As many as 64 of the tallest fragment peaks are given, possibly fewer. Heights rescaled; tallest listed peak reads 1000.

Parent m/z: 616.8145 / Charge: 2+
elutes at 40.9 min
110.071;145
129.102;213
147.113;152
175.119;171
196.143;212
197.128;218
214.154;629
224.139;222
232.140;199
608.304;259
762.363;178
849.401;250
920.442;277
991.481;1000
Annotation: y1+ (175.119), y2+ (232.140), y7+ (762.363), y8+ (849.401), y9+ (920.442), y10+ (991.481), b2-H2O+ (224.139), a2+ (214.154), parent-NH3++ (608.304)
Candidate: QIAASSQESVGR
Posterior probability: 0.99
Modified residues: none
Chemical formula: C49H85N17O20
Calculated mass: 1231.6157 Da
Error: -1.0 ppm
Share of listed intensity explained: 77%
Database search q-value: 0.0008
From protein: Delta-1-pyrroline-5-carboxylate synthase (Aldh18a1, Q9Z110)
Protein positions: 442-453
Precursor neutral mass: 1231.614 Da
Stretches of unproven order: Q1-I2, S6-V10

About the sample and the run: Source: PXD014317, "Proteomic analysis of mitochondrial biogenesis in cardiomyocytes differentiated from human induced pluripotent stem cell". The study's record names Homo sapiens and Mus musculus. Conditions of this sample: material: heart; time: adult (90 days); extract: mitochondria-enriched protein extract. Digestion was done with trypsin. The mass spectrometer used for acquisition was Q Exactive.